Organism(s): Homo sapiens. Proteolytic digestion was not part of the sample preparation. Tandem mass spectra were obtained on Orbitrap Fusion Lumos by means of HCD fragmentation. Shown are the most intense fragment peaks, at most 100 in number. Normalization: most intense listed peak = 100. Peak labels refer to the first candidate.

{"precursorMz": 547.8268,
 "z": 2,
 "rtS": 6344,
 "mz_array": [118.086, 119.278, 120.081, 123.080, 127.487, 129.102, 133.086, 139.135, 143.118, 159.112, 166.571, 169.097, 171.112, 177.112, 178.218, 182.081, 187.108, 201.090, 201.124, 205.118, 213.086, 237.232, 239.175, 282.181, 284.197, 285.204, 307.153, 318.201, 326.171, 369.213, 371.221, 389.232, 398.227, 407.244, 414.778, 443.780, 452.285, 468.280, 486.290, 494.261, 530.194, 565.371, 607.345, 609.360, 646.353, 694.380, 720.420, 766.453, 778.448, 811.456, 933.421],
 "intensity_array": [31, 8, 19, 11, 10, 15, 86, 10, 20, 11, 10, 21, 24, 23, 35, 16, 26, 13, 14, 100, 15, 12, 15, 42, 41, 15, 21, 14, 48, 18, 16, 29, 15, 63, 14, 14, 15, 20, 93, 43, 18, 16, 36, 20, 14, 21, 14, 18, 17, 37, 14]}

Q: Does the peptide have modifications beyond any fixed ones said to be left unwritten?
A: No modification to report.

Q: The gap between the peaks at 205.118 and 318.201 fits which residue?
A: The distance between the peaks is 113.083, which fits the residue mass of leucine or isoleucine (L/I), 113.084.

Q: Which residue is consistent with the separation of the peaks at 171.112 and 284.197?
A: The residue mass of leucine or isoleucine (L/I) is 113.084, which matches the gap of 113.085.

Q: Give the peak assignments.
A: 118.086 [y1], 205.118 [y2], 318.201 [y3], 486.290 [y5], 811.456 [y8], 171.112 [b2], 284.197 [b3], 609.360 [b6], 187.108 [y2-H2O], 468.280 [y5-H2O], 143.118 [a2], 282.181 [int(IPA)], 326.171 [int(IPD)], 369.213 [int(PALS)], 494.261 [int(PDIPA)], 607.345 [int(PDIPAL)]

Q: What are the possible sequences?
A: GLIPDIPALSV
Match confidence: 0.99

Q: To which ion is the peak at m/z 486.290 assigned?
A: m/z 486.290: y5, the last 5 residues (PALSV), charge 1+.

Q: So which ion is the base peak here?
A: m/z 205.118, ion y2, the last 2 residues (SV), charge 1+.

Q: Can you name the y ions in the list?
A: y1, y2, y3, y5 and y8.

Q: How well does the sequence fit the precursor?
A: Error +0.7 ppm vs. calculated m/z 547.8264.